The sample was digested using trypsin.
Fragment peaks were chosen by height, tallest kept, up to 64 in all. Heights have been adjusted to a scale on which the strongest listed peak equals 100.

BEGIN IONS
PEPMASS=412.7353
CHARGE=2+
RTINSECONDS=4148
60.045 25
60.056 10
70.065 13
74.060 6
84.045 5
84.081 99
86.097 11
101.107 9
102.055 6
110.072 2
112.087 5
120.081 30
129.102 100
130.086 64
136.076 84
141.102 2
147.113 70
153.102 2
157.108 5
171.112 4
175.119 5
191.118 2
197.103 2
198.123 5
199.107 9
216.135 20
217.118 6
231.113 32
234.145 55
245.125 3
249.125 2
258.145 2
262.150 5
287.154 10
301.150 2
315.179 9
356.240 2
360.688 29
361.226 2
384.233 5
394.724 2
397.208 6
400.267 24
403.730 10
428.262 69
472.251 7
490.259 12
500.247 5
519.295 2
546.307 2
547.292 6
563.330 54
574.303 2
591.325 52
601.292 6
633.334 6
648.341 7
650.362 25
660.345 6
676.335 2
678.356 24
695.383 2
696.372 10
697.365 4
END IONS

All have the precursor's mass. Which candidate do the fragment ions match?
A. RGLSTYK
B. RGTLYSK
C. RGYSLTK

Option B. Matched b and y ions by option: 2 for A, 7 for B and 2 for C.

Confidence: probable
What each peak is: imm(S) 60.05, imm(T) 74.06, imm(K-NH3) 84.08, imm(L/I) 86.10, imm(K) 101.11, imm(R-NH3) 112.09, y1-H2O+ 129.10, y1-NH3+ 130.09, imm(Y) 136.08, y1+ 147.11, b2-NH3+ 197.10, y2-H2O+ 216.14, y2-NH3+ 217.12, y2+ 234.15, b3+ 315.18, y3+ 397.21, a4+ 400.27, precursor-H2O++ 403.73, b4+ 428.26, a5+ 563.33, b5-NH3+ 574.30, b5+ 591.33, a6+ 650.36, b6-H2O+ 660.35, b6+ 678.36